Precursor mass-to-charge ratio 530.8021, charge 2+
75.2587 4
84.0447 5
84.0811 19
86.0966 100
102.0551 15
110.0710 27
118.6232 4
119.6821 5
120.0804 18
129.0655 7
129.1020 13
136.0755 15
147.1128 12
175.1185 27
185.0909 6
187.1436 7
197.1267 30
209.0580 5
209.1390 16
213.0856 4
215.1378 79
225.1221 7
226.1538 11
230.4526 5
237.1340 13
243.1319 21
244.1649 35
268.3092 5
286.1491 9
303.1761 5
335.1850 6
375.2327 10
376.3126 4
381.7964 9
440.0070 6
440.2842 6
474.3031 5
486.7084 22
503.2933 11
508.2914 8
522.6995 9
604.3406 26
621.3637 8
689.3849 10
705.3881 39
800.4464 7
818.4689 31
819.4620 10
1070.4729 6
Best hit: EIITTSIQR
P(correct): 0.99
PTMs: none | Molecular formula: C45H81N13O16 | Matched intensity: 49% | From protein: Ribonuclease Y (rny, A0A0K2GHX4) | Organism: Nitrospira moscoviensis
Fragment assignments:
86.0966	imm. L/I
215.1378	a2+
705.3881	y6+
818.4689	y7+
175.1185	y1+
604.3406	y5+
243.1319	b2+
102.0551	a1+
503.2933	y4+
286.1491	y2-NH3+
225.1221	b2-H2O+
303.1761	y2+
84.0447	imm. E-H2O

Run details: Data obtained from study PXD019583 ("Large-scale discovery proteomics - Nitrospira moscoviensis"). This sample is of Nitrospira moscoviensis origin. Conditions of this sample: run type: fraction series; strain: M-1; genome: NZ_CP011801.1; material: cells; medium: NOB mineral salts medium with nitrite; setting: membrane bioreactor, steady state; extract: soluble protein fraction, high pH reversed-phase fractionated; fraction: high pH fraction 8. The proteins had been digested by trypsin. Spectra from Q Exactive.